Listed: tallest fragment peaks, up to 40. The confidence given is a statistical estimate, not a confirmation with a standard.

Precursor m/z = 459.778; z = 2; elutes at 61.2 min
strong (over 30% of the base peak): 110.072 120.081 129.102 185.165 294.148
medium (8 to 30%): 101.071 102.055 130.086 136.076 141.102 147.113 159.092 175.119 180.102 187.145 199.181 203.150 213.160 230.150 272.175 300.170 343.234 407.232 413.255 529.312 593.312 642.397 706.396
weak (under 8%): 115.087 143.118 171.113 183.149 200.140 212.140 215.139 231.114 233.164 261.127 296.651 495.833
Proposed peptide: VIIWLM(+15.99)K
Estimated confidence: 99%
Modifications: oxidation on M6; Formula: C45H75N9O9S; Calculated monoisotopic mass: 917.5408 Da; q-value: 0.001
Peak identities: 129.102 y1-H2O, 130.086 y1-NH3, 147.113 y1, 159.092 Imm-W, 185.165 a2, 213.160 b2, 230.150 y2-CH4SO, 294.148 y2, 343.234 y3-CH4SO, 407.232 y3, 413.255 int IIW, 529.312 y4-CH4SO, 593.312 y4, 642.397 y5-CH4SO, 706.396 y5

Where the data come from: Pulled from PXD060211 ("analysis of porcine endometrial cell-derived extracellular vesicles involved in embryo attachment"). The analysed material came from Sus scrofa domesticus. The study asks how hormone treatment of primary porcine endometrial cells changes the protein cargo of their secreted extracellular vesicles and their effect on embryo attachment. Vesicles from untreated cells and from cells treated with diestrus-like estradiol plus progesterone were compared by proteomics, with three biological replicates per group. Enzyme: trypsin. Spectra were acquired on Q Exactive.